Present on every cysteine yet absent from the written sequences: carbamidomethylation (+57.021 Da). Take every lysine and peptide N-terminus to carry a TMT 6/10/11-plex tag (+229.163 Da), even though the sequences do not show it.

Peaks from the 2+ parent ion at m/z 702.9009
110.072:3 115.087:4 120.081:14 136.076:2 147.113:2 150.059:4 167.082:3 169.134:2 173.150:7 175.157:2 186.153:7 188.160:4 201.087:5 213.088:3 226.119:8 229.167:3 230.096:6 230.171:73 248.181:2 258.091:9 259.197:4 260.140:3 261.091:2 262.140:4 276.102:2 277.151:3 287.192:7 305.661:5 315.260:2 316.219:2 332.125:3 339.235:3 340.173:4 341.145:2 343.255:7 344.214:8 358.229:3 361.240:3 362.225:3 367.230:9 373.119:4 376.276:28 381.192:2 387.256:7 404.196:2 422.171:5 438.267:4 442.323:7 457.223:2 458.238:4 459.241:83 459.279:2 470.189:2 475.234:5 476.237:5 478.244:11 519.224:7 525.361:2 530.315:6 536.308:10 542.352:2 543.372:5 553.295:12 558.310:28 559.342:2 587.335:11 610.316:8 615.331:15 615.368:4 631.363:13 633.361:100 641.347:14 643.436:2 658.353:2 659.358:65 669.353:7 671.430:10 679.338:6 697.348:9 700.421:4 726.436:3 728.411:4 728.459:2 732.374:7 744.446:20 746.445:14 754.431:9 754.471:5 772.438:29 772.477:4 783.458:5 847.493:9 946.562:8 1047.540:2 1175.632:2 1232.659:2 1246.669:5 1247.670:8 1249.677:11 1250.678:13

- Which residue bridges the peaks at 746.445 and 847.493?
  That is a gap of 101.048, so it matches threonine (T) (residue mass 101.048).

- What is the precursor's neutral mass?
  It is 1403.787 Da, since (m/z − 1.00728) × 2 gives that value.

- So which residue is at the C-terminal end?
  Residue: lysine (K).

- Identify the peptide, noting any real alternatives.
  GGN[+0.9840]VTLPCK
Confidence in the match: 99%

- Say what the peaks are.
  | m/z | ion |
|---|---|
| 633.361 | y3 |
| 459.241 | b3 |
| 230.171 | whole tag |
| 659.358 | b5 |
| 772.438 | b6 |
| 376.276 | y1 |
| 558.310 | b4 |
| 744.446 | a6 |
| 641.347 | b5-H2O |
| 746.445 | y4 |
| 631.363 | a5 |
| 536.308 | y2 |
| 258.091 | PC internal |
| 754.431 | b6-H2O |
| 847.493 | y5 |
| 344.214 | b2 |
| 946.562 | y6 |
| 287.192 | b1 |
| 530.315 | a4 |
| 230.096 | PC-CO internal |
| 259.197 | a1 |
| 316.219 | a2 |

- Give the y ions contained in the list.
  y1, y2, y3, y4, y5 and y6.

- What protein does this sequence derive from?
  Hyaluronan and proteoglycan link protein 1 (Hapln1, Q9QUP5), residues 56 to 64.